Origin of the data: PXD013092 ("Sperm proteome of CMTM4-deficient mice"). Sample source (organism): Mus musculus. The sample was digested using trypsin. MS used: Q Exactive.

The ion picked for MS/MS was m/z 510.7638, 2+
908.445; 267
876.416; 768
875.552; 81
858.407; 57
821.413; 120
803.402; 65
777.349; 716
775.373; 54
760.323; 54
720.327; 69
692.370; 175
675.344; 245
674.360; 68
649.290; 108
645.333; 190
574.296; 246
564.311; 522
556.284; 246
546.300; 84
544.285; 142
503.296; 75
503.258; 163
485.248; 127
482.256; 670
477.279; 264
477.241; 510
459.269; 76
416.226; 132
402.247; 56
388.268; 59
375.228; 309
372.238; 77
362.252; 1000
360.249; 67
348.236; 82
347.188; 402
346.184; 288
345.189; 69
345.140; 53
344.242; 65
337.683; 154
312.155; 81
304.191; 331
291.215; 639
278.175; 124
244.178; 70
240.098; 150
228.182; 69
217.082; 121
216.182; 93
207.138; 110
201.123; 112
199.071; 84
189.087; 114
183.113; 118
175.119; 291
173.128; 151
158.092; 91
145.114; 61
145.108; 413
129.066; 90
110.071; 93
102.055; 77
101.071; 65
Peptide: (+144.10)-VGAGDSSGAR - 0.99
Modified residues: an iTRAQ 4-plex tag on the N-terminus; Formula: C37[13C]3H69N14[15N]O16; Monoisotopic mass: 1019.5118 Da; Intensity explained: 22%; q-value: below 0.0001; Source protein: Very-long-chain (3R)-3-hydroxyacyl-CoA dehydratase 2 (Hacd2, Q9D3B1); Organism: Mus musculus; Precursor neutral mass: 1019.513 Da
Ion assignments: whole tag at 145.108, y1-NH3 at 158.092, y1 at 175.119, a1 at 216.182, b1 at 244.178, a3 at 344.242, b3 at 372.238, y5 at 477.241, b5 at 544.285, y7 at 649.290, y8 at 720.327, y9-NH3 at 760.323, b8 at 775.373, y9 at 777.349